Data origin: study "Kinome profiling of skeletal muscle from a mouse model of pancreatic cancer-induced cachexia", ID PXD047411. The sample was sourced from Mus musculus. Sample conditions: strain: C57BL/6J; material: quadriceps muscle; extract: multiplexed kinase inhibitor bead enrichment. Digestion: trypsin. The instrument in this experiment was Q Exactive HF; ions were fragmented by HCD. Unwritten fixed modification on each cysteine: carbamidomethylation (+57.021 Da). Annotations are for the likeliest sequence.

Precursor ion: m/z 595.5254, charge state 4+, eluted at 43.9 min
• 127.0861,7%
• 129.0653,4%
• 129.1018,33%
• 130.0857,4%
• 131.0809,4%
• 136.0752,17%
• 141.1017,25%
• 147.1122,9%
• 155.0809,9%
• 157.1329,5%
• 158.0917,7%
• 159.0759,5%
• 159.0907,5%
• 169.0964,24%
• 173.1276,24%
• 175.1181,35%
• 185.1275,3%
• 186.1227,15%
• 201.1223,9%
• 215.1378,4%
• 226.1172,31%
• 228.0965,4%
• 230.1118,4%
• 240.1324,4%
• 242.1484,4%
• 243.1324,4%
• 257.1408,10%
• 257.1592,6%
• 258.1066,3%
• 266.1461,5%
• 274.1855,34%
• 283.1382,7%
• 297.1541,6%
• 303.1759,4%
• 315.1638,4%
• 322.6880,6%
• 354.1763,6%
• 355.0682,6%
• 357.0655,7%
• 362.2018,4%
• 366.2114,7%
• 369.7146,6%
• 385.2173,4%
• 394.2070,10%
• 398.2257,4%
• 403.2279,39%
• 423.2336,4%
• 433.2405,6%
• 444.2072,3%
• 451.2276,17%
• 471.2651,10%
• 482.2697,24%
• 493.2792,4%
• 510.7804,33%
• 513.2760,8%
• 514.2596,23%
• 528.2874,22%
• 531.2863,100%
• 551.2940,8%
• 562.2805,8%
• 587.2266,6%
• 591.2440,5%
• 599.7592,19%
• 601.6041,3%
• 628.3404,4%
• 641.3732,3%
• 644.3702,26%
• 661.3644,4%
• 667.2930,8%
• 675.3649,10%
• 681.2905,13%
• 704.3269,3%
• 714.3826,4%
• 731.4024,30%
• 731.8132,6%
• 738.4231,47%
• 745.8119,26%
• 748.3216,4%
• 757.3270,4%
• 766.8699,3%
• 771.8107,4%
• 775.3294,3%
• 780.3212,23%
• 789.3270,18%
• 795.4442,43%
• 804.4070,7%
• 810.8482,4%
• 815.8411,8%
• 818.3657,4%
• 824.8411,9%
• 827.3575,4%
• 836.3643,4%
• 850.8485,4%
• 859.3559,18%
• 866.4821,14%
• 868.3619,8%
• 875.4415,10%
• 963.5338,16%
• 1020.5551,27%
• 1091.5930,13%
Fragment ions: 175.12: y1 +R, 274.19: y2 +V, 403.23: y3 +E, 531.29: y4 +Q, 266.15: y4(2+), 644.37: y5 +L, 322.69: y5(2+), 731.40: y6 +S, 186.12: b2 +GK, 315.16: b3 +E, 444.21: b4 +E, 591.24: b5 +M(+15.99), 704.33: b6 +L, 818.37: b7 +N, 599.76: b10(2+) +QHD, 681.29: b11(2+) +Y, 745.81: b12(2+) +E, 789.33: b13(2+) +S, 824.84: b14(2+) +A, 868.36: b15(2+) +S, 158.09: y1-NH3, 257.16: y2-NH3, 385.22: y3-H2O, 513.28: y4-H2O, 514.26: y4-NH3, 257.14: y4-H2O(2+), 169.10: b2-NH3, 297.15: b3-H2O, 780.32: b13-H2O(2+), 815.84: b14-H2O(2+), 859.36: b15-H2O(2+), 131.08: internal-SA-CO, 159.08: internal-SA, 173.13: internal-SL-CO, 201.12: internal-SL, 230.11: internal-QE-CO, 242.15: internal-LQ, 258.11: internal-QE, 136.08: immonium Y
Shortlist:
- GKEEM(+15.99)LNQHDYESASLQEVR (0.99)
Modifications: oxidation on M5
Calculated mass: 2378.0809 Da
Precursor error: -3.5 ppm
Backbone bonds with an ion: 16 of 19
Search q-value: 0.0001
From protein: Alpha-actinin-3 (Actn3, O88990)
Neutral mass: 2378.072 Da
Order taken from the database: G1-K2, Q8-D10